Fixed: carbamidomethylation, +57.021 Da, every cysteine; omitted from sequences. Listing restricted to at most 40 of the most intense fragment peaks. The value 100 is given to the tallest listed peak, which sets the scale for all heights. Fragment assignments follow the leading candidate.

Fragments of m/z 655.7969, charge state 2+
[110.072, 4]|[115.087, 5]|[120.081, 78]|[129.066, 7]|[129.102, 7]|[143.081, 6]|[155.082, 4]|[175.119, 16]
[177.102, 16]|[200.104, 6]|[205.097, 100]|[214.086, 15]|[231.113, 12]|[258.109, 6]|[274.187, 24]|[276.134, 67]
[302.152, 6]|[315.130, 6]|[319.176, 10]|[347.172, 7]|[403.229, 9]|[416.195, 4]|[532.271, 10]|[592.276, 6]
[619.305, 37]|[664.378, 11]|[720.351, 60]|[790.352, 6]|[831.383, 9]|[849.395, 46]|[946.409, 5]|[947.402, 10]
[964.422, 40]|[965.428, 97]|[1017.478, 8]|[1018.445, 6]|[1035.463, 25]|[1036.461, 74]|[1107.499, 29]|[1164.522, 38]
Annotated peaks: 115.087 int(AA-CO) | 120.081 imm. F | 129.066 int(GA) | 143.081 int(AA) | 175.119 y1 | 177.102 a2 | 200.104 int(GAA) | 205.097 b2 | 258.109 int(AAD) | 274.187 y2 | 276.134 b3 | 315.130 int(GAAD) | 319.176 a4 | 347.172 b4 | 403.229 y3 | 416.195 y7-H2O++ | 532.271 y4 | 619.305 y5 | 720.351 y6 | 831.383 y7-H2O | 849.395 y7 | 946.409 y8-H2O | 947.402 y8-NH3 | 964.422 y8 | 1035.463 y9
Best candidate: FGAADETSEEVR
Certainty: 99%
Not ruled out: none
Elemental formula: C54H83N15O23
Monoisotopic mass: 1309.5786 Da
Precursor error: +0.5 ppm
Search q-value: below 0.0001
Protein: Arrestin-like N-terminal domain-containing protein (SMACR_06954, A0A8S8ZDL0)
Organism: Sordaria macrospora

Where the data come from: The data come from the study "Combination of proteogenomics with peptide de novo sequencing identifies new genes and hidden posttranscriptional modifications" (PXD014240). The sample is from Sordaria macrospora. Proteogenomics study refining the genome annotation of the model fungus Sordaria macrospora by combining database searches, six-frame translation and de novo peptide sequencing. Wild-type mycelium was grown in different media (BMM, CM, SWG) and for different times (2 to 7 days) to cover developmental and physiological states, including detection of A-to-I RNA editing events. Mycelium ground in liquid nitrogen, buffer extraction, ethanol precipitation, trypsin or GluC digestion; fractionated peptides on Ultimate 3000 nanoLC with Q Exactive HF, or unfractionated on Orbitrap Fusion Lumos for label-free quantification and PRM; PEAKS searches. The sample: strain: R19027 (wild type); genotype: wild type; genome: PRJNA391581; material: mycelium; time: 7 days; medium: BMM liquid medium; method: trypsin digestion, pH 8. Digest: trypsin.